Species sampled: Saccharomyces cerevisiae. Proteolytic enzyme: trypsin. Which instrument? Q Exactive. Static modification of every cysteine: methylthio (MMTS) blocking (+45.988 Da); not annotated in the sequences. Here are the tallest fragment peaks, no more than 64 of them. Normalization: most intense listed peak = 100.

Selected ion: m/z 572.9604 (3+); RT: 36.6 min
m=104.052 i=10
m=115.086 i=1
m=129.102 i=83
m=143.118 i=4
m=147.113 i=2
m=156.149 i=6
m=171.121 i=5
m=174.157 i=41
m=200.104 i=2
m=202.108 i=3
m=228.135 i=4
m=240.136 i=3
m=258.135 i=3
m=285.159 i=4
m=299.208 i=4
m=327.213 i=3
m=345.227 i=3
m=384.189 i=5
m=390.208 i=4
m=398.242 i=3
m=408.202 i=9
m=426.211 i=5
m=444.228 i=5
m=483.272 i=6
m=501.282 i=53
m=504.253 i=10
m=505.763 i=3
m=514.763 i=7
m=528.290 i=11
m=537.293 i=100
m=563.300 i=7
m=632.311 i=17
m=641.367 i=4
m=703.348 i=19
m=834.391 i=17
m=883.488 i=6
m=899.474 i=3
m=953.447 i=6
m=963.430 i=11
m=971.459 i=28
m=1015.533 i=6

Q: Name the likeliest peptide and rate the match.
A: LGGVAVSGLEMAQNSQR (0.99)

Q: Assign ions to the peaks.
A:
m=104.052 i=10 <imm. M>
m=115.086 i=1 <unknown>
m=129.102 i=83 <unknown>
m=143.118 i=4 <a2>
m=147.113 i=2 <unknown>
m=156.149 i=6 <unknown>
m=171.121 i=5 <unknown>
m=174.157 i=41 <unknown>
m=200.104 i=2 <unknown>
m=202.108 i=3 <unknown>
m=228.135 i=4 <b3>
m=240.136 i=3 <unknown>
m=258.135 i=3 <unknown>
m=285.159 i=4 <unknown>
m=299.208 i=4 <unknown>
m=327.213 i=3 <unknown>
m=345.227 i=3 <unknown>
m=384.189 i=5 <unknown>
m=390.208 i=4 <y3>
m=398.242 i=3 <b5>
m=408.202 i=9 <unknown>
m=426.211 i=5 <unknown>
m=444.228 i=5 <unknown>
m=483.272 i=6 <unknown>
m=501.282 i=53 <unknown>
m=504.253 i=10 <y4>
m=505.763 i=3 <unknown>
m=514.763 i=7 <unknown>
m=528.290 i=11 <unknown>
m=537.293 i=100 <unknown>
m=563.300 i=7 <unknown>
m=632.311 i=17 <y5>
m=641.367 i=4 <b8>
m=703.348 i=19 <y6>
m=834.391 i=17 <y7>
m=883.488 i=6 <b10>
m=899.474 i=3 <unknown>
m=953.447 i=6 <unknown>
m=963.430 i=11 <y8>
m=971.459 i=28 <unknown>
m=1015.533 i=6 <unknown>

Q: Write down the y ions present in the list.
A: y3, y4, y5, y6, y7 and y8.

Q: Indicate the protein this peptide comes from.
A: NADP-specific glutamate dehydrogenase 1 (GDH1, P07262), residues 375 to 391.

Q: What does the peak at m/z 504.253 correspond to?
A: m/z 504.253 represents y4, namely the last 4 residues (NSQR), charge 1+.